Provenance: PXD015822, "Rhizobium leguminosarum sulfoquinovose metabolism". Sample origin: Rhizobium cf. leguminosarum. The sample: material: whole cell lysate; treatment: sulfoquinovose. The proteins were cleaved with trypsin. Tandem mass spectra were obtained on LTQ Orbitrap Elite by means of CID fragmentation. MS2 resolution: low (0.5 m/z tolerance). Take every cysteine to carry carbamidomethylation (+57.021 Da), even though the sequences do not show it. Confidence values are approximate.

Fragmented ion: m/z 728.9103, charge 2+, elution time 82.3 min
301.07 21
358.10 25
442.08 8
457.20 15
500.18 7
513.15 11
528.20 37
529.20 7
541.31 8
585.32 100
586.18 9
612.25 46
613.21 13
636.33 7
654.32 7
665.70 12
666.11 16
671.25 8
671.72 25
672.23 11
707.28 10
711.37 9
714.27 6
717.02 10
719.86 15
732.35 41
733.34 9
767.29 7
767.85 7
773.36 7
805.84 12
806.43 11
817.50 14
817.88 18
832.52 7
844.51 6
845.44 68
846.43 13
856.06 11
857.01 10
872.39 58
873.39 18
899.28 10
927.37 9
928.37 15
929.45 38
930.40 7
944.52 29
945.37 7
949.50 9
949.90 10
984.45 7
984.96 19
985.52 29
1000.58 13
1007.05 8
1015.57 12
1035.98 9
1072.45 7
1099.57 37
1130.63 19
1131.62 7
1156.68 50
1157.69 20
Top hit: ALAADAVLFGAVGGPK, 0.99
Mods: none
Elemental formula: C67H109N17O19
Calculated mass: 1455.8086 Da
Intensity explained: 69%
Backbone bonds with an ion: 10 of 15
Matched peaks:
  301.07 y3
  358.10 y4
  457.20 y5
  528.20 y6
  585.32 y7
  732.35 y8
  845.44 y9
  944.52 y10
  1015.57 y11
  1130.63 y12
  442.08 b5
  513.15 b6
  612.25 b7
  872.39 b9
  929.45 b10
  1000.58 b11
  1099.57 b12
  1156.68 b13
  714.27 y8-H2O
  707.28 b8-H2O
  844.51 a9
  719.86 p-H2O++
  529.20 y6 isotope
  586.18 y7 isotope
  613.21 b7 isotope
  733.34 y8 isotope
  846.43 y9 isotope
  873.39 b9 isotope
  930.40 b10 isotope
  945.37 y10 isotope
  1131.62 y12 isotope
  1157.69 b13 isotope